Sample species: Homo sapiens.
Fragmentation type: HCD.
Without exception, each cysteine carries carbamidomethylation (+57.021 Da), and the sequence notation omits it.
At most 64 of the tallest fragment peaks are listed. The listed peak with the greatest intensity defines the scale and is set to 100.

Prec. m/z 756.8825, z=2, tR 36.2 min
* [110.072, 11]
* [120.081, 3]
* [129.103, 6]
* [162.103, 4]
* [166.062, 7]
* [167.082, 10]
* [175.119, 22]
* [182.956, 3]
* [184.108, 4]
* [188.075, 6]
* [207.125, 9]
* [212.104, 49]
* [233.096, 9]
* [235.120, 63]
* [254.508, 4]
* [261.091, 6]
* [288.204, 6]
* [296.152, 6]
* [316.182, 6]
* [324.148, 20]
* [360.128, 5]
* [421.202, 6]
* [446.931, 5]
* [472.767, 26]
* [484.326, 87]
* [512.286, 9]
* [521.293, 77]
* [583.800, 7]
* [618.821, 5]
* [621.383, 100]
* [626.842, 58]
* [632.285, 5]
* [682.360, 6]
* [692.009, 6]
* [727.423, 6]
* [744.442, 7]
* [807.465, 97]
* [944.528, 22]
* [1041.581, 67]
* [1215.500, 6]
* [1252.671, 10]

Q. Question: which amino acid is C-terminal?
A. R, arginine.

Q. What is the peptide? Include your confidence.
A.
1. MEPNPHWHPVLR | 99%

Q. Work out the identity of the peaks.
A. 110.072: immonium H | 175.119: y1 | 184.108: internal-PN-CO | 207.125: internal-PH-CO | 212.104: internal-PN | 233.096: a2 | 235.120: internal-PH | 261.091: b2 | 288.204: y2 | 296.152: internal-HW-CO | 324.148: internal-HW | 421.202: internal-PHW | 472.767: y7 2+ | 484.326: y4 | 521.293: y8 2+ | 621.383: y5 | 626.842: y10 2+ | 682.360: y11-H2O 2+ | 807.465: y6 | 944.528: y7 | 1041.581: y8 | 1252.671: y10

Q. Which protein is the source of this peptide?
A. Alpha-ketoglutarate-dependent dioxygenase alkB homolog 3 (ALKBH3, Q96Q83), residues 148 to 159.

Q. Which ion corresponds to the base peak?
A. The peak at m/z 621.383 comes from y5, that is, the last 5 residues (HPVLR), charge 1+.